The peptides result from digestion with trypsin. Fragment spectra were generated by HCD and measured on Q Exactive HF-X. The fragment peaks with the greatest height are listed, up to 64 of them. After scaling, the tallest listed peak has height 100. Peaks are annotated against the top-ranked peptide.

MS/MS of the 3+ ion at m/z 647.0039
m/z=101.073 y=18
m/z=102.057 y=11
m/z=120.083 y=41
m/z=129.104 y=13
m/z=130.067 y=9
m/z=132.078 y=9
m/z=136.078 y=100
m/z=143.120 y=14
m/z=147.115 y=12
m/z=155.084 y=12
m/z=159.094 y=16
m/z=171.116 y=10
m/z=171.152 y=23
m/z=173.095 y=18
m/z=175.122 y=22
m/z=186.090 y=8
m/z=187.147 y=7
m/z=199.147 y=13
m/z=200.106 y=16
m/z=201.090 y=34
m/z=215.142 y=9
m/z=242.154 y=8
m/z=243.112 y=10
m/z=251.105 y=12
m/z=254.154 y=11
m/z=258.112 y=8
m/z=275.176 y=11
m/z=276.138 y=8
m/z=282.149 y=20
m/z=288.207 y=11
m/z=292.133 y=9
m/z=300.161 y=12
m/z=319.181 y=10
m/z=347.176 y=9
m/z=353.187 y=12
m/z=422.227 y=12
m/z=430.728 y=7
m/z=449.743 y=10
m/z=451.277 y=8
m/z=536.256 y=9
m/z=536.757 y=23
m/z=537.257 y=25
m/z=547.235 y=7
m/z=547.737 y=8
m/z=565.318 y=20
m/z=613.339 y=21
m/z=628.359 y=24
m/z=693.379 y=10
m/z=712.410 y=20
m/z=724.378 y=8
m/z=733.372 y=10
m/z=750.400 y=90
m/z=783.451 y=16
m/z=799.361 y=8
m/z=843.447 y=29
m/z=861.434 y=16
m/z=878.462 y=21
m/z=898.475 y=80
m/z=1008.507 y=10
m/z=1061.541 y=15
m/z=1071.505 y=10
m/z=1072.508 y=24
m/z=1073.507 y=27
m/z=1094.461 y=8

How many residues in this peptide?
It has 16 residues.

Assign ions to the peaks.
175.122 y1 | 288.207 y2 | 451.277 y3 | 565.318 y4 | 693.379 y5 | 750.400 y6 | 878.462 y7 | 613.339 b5 | 712.410 b6 | 783.451 b7 | 898.475 b8 | 449.743 b8²⁺ | 1061.541 b9 | 733.372 y6-NH3 | 861.434 y7-NH3 | 143.120 internal VA-CO | 171.116 internal VA | 186.090 internal QG | 243.112 internal QN | 292.133 internal YQ | 101.073 Imm-Q | 136.078 Imm-Y

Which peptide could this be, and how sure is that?
- IDRIDVADYQGQNYLR, 99%

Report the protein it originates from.
ATP-dependent helicase/deoxyribonuclease subunit B (addB, A0A2X0QQK9, Brochothrix thermosphacta), residues 937 to 952.

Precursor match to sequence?
Since the calculated m/z is 646.9938, the error works out to +15.6 ppm.